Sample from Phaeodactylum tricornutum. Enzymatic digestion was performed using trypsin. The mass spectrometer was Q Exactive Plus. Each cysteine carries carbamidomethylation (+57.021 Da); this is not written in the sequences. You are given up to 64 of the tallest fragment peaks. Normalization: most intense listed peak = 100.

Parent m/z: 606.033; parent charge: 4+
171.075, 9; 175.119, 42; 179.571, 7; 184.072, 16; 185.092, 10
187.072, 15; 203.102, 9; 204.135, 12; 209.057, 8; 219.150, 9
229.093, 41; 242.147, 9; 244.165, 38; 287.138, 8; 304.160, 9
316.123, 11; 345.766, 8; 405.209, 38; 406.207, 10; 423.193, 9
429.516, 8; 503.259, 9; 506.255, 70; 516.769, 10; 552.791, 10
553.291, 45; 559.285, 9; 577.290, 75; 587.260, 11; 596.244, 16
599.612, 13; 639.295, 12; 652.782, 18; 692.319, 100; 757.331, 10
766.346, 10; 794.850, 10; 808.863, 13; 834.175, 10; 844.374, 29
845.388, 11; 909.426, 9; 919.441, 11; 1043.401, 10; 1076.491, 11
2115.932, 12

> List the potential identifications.
1. NNSNSTANHHNLPTGGLDATTER	99%

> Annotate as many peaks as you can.
  175.12 y1
  304.16 y2
  405.21 y3
  506.26 y4
  577.29 y5
  692.32 y6
  919.44 y9
  559.29 y11 2+
  229.09 b2
  316.12 b3
  596.24 b11 2+
  652.78 b12 2+
  808.86 b16 2+
  639.30 b19 3+
  287.14 y2-NH3
  845.39 y8-NH3
  185.09 TT-H2O internal
  187.07 DA internal
  203.10 TT internal

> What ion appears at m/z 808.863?
m/z 808.863 is b16 2+: the first 16 residues (NNSNSTANHHNLPTGG), charge 2+.

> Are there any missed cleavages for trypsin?
Missed cleavages: none.

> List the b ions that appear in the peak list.
b2, b3, b11, b12, b16 and b19.

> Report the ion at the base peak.
Ion y6 is the peak at m/z 692.319: the last 6 residues (DATTER), charge 1+.